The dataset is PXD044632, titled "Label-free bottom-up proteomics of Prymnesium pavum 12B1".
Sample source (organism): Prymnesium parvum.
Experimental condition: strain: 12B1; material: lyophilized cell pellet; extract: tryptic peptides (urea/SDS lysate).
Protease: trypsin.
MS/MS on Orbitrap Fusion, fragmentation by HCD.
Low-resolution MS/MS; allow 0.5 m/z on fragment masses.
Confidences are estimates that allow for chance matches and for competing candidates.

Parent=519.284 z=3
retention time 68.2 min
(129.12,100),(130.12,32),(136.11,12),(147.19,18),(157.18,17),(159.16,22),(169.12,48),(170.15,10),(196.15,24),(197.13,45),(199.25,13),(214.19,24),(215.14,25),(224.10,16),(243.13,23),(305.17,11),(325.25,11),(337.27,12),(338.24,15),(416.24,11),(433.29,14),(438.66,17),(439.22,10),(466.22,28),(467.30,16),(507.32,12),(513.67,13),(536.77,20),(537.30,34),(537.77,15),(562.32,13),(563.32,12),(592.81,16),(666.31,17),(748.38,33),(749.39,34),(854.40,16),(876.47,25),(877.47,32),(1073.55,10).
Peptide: QLLEPVKWEQGTK (0.99)
Modified residues: none; Calculated mass: 1554.8406 Da; Intensity explained: 45%; Backbone bonds with an ion: 7 of 12; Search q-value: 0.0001; Order not shown by the fragments: Q1-E4, P5-V6, G11-T12
Peak annotations:
| m/z | ion |
|---|---|
| 147.19 | y1 |
| 305.17 | y3 |
| 433.29 | y4 |
| 562.32 | y5 |
| 748.38 | y6 |
| 876.47 | y7 |
| 438.66 | y7++ |
| 536.77 | y9++ |
| 129.12 | y1-H2O |
| 416.24 | y4-NH3 |
| 224.10 | b2-H2O |
| 337.27 | b3-H2O |
| 338.24 | b3-NH3 |
| 466.22 | b4-H2O |
| 214.19 | a2 |
| 513.67 | precursor-H2O+++ |
| 159.16 | W immonium |